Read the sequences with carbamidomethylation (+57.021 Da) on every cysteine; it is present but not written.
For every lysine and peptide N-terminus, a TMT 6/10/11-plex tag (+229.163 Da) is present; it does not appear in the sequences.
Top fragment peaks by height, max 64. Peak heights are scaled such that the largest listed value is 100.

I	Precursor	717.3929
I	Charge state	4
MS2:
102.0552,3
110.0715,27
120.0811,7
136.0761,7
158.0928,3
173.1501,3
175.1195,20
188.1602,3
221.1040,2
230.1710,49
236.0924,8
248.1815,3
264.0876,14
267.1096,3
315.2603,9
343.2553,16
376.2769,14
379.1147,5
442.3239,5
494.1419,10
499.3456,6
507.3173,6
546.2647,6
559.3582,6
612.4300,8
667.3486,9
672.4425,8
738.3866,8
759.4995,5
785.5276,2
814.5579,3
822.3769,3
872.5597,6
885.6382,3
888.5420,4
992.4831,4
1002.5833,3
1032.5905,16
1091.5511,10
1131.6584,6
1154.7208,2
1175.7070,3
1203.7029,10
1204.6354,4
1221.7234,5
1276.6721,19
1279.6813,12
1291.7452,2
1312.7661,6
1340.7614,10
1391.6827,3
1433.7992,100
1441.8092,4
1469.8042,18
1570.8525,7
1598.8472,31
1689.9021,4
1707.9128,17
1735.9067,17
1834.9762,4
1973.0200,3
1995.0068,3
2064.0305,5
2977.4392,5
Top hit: VGTTEKEHEEHVCSILASLLR
Reliability: 99%
PTMs: only the fixed ones; Molecular formula: C118[13C]8H210N32[15N]2O39S; Error: +0.0 ppm; Share of listed intensity explained: 45%; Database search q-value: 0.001; Source protein: Beta-catenin-like protein 1 (CTNNBL1, Q8WYA6); Residues: 396-416; Organism: Homo sapiens; Residues whose order the peaks leave open: V1-E7, A17-L20
Labelled peaks: 230.1710 intact tag; 1598.8472 b10; 110.0715 imm H; 175.1195 y1; 1469.8042 b9; 1735.9067 b11; 1707.9128 a11; 1032.5905 y9; 1203.7029 b7; 1340.7614 b8; 672.4425 y6; 1570.8525 a10; 872.5597 y8; 1131.6584 y10; 1312.7661 a8; 559.3582 y5; 2064.0305 b14-18; 1441.8092 a9; 1834.9762 b12; 158.0928 y1-17; 102.0552 imm E; 1175.7070 a7; 1995.0068 b13; 785.5276 y7

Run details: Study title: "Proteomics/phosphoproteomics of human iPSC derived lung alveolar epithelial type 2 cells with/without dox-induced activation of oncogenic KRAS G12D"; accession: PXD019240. Biological source: Homo sapiens. Sample details: strain: iPSC line with NKX2-1 GFP and SFTPC tdTomato reporters; material: iPSC-derived alveolar epithelial type 2 cells; genotype: doxycycline-inducible KRAS G12D in AAVS1; extract: whole proteome; tmt mix: doxycycline vs vehicle. Digestion enzyme: trypsin. Instrument used: Q Exactive HF-X. Fragments with a clear isotope pattern were recalculated as singly charged ions.